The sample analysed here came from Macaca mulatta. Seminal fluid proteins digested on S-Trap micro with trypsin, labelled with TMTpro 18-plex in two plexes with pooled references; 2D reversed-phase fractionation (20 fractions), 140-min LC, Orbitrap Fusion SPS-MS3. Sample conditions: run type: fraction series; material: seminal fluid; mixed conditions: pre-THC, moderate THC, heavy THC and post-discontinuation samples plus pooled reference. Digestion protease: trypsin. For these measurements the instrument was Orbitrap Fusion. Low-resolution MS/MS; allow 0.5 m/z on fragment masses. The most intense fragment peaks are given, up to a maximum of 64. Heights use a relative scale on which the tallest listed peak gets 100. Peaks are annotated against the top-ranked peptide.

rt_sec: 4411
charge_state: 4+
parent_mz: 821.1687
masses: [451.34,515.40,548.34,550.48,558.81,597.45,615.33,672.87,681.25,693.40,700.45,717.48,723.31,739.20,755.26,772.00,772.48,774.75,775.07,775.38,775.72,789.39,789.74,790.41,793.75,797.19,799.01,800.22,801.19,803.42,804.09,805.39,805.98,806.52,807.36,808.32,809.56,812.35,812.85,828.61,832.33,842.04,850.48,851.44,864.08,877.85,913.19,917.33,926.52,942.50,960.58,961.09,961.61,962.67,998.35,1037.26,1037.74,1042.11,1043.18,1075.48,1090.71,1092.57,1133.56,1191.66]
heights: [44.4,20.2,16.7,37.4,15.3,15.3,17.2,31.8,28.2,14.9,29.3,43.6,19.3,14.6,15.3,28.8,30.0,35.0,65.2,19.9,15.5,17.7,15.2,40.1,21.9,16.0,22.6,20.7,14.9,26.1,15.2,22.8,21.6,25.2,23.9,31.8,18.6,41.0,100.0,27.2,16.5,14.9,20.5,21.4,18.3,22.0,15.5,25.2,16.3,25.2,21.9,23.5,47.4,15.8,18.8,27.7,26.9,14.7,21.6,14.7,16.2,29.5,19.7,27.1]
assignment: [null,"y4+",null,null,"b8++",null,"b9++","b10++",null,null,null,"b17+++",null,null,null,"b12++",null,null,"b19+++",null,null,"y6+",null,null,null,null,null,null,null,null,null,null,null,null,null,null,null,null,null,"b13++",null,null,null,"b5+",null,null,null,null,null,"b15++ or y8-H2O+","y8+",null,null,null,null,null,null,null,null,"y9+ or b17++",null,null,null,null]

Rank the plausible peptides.
[TMTpro]-HQHGSHGALDVVIVEHEGDGNHHLVQR
Confidence: very strong, 99%
Competing matches: none in contention

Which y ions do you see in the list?
y4, y6 and y8.

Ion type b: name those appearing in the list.
b5, b8, b9, b10, b12, b13, b17 and b19.